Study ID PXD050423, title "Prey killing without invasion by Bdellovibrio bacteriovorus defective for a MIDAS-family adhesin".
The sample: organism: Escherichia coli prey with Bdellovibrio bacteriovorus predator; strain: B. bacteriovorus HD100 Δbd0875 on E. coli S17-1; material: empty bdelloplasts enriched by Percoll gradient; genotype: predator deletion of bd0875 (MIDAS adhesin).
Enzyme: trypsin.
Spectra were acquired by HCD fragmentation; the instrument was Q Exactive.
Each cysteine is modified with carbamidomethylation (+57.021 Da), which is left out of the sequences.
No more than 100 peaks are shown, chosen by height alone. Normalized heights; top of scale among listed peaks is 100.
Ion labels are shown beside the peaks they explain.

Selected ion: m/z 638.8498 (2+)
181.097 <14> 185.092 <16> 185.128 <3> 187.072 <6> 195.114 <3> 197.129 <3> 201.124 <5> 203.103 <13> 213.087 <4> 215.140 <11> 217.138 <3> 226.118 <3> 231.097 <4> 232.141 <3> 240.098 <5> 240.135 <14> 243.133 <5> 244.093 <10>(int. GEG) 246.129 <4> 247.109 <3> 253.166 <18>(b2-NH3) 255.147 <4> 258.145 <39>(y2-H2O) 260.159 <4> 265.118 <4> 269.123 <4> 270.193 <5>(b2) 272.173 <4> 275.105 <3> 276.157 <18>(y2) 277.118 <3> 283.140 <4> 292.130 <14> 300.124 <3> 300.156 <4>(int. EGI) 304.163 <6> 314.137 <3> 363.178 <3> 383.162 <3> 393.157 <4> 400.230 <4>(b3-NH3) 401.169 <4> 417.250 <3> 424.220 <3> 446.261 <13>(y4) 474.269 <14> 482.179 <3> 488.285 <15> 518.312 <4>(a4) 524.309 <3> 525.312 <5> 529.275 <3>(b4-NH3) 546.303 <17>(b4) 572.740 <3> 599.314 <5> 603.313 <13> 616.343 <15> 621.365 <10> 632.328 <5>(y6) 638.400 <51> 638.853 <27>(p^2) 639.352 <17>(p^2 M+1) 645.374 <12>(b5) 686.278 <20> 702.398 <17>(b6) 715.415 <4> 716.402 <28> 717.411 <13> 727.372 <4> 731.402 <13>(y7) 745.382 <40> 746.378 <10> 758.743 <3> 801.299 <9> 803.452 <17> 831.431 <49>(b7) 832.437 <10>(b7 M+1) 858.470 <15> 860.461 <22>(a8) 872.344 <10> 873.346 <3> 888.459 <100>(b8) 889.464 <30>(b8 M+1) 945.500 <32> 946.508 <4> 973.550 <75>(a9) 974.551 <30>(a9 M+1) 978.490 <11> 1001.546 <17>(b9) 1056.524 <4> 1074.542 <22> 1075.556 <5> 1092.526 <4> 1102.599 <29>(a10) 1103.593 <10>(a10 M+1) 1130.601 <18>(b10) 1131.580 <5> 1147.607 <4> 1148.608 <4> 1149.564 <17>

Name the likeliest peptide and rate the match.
{"IRFEVGEGIEK": "almost certain"}